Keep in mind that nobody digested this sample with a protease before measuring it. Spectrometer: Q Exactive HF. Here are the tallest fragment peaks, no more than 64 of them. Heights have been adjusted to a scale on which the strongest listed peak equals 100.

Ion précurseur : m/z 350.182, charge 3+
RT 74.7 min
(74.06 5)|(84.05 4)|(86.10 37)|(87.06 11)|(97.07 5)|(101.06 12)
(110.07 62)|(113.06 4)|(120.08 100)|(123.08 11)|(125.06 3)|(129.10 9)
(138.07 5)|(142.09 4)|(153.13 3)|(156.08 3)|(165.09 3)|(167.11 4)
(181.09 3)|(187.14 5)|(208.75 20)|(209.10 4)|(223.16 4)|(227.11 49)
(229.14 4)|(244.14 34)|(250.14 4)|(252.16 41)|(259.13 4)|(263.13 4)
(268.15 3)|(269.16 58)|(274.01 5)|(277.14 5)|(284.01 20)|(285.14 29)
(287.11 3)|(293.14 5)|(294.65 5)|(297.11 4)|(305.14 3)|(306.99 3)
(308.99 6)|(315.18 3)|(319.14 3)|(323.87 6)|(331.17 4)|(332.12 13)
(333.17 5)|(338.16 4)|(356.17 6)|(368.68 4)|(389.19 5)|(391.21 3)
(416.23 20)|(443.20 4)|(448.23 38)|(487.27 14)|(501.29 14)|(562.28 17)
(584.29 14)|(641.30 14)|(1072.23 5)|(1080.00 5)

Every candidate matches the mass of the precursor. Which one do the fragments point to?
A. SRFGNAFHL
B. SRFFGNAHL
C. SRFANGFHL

Best fit: A

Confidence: 99%
Peak annotations: y2 = 269.16, y3 = 416.23, y4 = 487.27, b2 = 244.14, b3 = 391.21, b4 = 448.23, b5 = 562.28, y5-NH3 = 584.29, y6-NH3 = 641.30, b2-NH3 = 227.11, internal FH = 285.14, internal FGN = 319.14, internal AFH = 356.17, Imm-L/I = 86.10, Imm-N = 87.06, Imm-H = 110.07, Imm-F = 120.08